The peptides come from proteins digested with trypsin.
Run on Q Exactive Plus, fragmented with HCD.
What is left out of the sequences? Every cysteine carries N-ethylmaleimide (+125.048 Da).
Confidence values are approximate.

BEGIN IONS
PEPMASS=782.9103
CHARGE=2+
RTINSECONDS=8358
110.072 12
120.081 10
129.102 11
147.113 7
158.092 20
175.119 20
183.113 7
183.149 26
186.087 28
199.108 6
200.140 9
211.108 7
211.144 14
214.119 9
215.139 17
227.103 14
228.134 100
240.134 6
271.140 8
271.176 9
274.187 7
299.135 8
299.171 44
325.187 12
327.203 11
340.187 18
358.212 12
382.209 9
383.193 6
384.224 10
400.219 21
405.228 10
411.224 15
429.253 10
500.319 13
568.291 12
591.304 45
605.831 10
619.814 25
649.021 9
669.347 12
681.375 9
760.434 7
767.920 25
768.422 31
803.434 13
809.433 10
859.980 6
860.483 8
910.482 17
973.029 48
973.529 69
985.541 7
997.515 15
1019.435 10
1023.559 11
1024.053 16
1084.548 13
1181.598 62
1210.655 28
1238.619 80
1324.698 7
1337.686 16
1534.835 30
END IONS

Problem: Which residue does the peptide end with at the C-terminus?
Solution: R, that is, arginine.

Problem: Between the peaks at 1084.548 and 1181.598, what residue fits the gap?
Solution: The step is 97.050; proline (P) has residue mass 97.053 and matches it.

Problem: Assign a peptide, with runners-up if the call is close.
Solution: LNVGPSSTQLYMVR (99%)

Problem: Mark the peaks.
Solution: {"b2": 228.134, "y11": 1238.619, "y10": 1181.598, "y10(2+)": 591.304, "y11(2+)": 619.814, "y1": 175.119, "y1-NH3": 158.092, "y7": 910.482, "y12": 1337.686, "y9": 1084.548, "y12(2+)": 669.347, "y4": 568.291, "b3": 327.203, "y3": 405.228, "y6": 809.433, "b4": 384.224, "a2": 200.140, "int NV": 214.119, "y5": 681.375, "int NVG": 271.140, "y2": 274.187, "b2-NH3": 211.108}
Likely co-fragmented peptide: NALTPELAPINPQSADNVRPVK (3+), giving y1 147.113, b2 186.087, b3 299.171, b4 400.219, y9 985.541, y11 1210.655, y12 1324.698, y14 1534.835